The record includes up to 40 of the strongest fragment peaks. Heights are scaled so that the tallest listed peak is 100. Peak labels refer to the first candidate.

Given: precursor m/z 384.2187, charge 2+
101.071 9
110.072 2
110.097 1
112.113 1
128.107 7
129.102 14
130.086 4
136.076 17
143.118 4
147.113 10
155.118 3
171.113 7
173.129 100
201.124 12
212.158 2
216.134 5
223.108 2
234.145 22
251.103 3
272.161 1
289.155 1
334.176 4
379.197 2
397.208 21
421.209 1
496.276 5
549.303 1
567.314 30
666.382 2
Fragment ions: y1-H2O at 129.102, y1-NH3 at 130.086, immonium Y at 136.076, VA-CO internal at 143.118, y1 at 147.113, VA internal at 171.113, a2 at 173.129, b2 at 201.124, y2-H2O at 216.134, YS-CO internal at 223.108, y2 at 234.145, YS internal at 251.103, b3 at 272.161, AVY internal at 334.176, y3-H2O at 379.197, y3 at 397.208, AVYS internal at 421.209, y4 at 496.276, y5-H2O at 549.303, y5 at 567.314, y6 at 666.382
Peptide candidates:
- TVAVYSK (very strong)
Calculated mass: 766.4225 Da
Precursor error: +0.4 ppm
Matched intensity: 91%
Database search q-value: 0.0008
From protein: Pyruvate carboxylase (pyc, Q9KWU4)
Protein positions: 32-38
Observed mass: 766.423 Da

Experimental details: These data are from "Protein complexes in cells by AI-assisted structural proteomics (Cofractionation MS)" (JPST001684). The sample originates from Bacillus subtilis subsp. subtilis str. 168. Experimental condition: strain: 168. Cleaved with trypsin. Instrument: Q Exactive.